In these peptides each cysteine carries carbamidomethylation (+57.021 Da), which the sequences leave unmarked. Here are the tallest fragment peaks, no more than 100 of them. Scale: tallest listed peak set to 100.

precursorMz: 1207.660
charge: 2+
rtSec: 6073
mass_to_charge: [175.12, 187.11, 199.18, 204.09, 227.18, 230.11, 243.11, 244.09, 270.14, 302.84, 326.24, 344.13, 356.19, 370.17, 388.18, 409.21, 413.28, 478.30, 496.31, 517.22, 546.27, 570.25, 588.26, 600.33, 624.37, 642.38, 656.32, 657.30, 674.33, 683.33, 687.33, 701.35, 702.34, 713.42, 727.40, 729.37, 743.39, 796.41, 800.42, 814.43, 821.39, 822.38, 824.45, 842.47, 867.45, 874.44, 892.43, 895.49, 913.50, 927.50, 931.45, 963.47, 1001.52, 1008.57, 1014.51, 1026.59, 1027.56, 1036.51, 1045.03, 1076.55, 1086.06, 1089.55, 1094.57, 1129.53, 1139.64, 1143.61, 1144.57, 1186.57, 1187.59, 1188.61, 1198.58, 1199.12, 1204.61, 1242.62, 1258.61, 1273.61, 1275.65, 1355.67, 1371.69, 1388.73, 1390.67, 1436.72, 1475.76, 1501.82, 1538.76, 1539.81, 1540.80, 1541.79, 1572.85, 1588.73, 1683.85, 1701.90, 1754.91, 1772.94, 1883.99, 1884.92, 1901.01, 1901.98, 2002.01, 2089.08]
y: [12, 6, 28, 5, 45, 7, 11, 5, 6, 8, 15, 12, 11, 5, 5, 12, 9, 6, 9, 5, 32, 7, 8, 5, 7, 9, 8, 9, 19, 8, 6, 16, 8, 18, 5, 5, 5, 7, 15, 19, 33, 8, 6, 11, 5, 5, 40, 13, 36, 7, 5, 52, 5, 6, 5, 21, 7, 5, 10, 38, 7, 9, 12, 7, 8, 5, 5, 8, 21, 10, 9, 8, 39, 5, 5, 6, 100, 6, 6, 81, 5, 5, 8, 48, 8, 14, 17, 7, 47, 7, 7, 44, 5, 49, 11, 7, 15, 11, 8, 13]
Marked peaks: 409.21 -> y3 | 546.27 -> y4 | 674.33 -> y5 | 821.39 -> y6 | 892.43 -> y7 | 963.47 -> y8 | 1076.55 -> y9 | 1204.61 -> y10 | 1275.65 -> y11 | 1388.73 -> y12 | 1501.82 -> y13 | 1572.85 -> y14 | 1701.90 -> y15 | 1772.94 -> y16 | 1901.01 -> y17 | 1001.52 -> y18 2+ | 2089.08 -> y19 | 1045.03 -> y19 2+ | 1094.57 -> y20 2+ | 227.18 -> b2 | 326.24 -> b3 | 413.28 -> b4 | 642.38 -> b6 | 713.42 -> b7 | 842.47 -> b8 | 913.50 -> b9 | 1026.59 -> b10 | 656.32 -> y5-H2O | 657.30 -> y5-NH3 | 1187.59 -> y10-NH3 | 1258.61 -> y11-NH3 | 1371.69 -> y12-NH3 | 1754.91 -> y16-H2O | 1883.99 -> y17-NH3 | 1086.06 -> y20-NH3 2+ | 496.31 -> b5-H2O | 624.37 -> b6-H2O | 824.45 -> b8-H2O | 895.49 -> b9-H2O | 1008.57 -> b10-H2O | 199.18 -> a2 | 187.11 -> internal VS | 230.11 -> internal TQ
Peptide candidates:
#1 LIVSTQAEALLAQLAAFQHFDK - secure
Molecular formula: C111H176N28O32
Bond coverage: 18 of 21
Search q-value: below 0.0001
Protein's organism: Mus musculus
Measured neutral mass: 2413.305 Da
Order not fixed by the main ion series: F20-K22

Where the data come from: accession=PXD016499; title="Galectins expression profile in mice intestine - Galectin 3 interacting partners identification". Source organism: Mus musculus. Sample details: strain: C57BL/6; material: jejunum enterocytes. The proteins underwent trypsin digestion. The technique used to fragment the peptides was HCD.